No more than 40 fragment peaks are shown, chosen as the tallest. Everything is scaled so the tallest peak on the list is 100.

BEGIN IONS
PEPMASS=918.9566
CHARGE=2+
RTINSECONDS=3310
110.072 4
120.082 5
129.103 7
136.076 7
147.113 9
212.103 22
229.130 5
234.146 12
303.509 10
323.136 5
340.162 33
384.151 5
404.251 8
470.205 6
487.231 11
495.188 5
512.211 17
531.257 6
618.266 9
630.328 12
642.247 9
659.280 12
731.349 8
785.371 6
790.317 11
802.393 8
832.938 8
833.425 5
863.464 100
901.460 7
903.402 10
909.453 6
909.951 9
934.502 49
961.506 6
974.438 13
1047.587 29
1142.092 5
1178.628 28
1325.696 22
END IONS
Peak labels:
m/z 863.464: y9
m/z 934.502: y10
m/z 340.162: int. PNQ
m/z 1047.587: y11
m/z 1178.628: y12
m/z 212.103: int. PN
m/z 1325.696: y13
m/z 512.211: b5
m/z 974.438: b9
m/z 659.280: b6
m/z 234.146: y2
m/z 487.231: int. PNQF
m/z 790.317: b7
m/z 903.402: b8
m/z 147.113: y1
m/z 909.951: precursor-H2O^2
m/z 642.247: b6-NH3
m/z 404.251: y4
m/z 129.103: y1-H2O
m/z 531.257: int. PGSAFA
m/z 120.082: imm. F
m/z 495.188: b5-NH3
m/z 384.151: b4
Top candidate: GDPNQFMLAPGSAFAVSK
Confidence: 99%
Other candidates: n/a
PTMs: none
Formula: C82H125N21O25S
Error: +6.0 ppm
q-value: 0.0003
Source protein: Extracellular solute-binding protein (KB449_27275, A0ABT6TPD2)
Position in protein: 340-357
Residues whose order the peaks leave open: G1-N4, P10-F14, A15-V16

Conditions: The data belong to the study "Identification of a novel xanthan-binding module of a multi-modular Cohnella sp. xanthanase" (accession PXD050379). Source species: Cohnella sp. Sample details: strain: 56 VKM B-36720; genome: JAZDQE000000000; material: culture supernatant (secretome); extract: in-gel tryptic digest. The protease here was trypsin. Data were collected with HCD fragmentation on Q Exactive HF.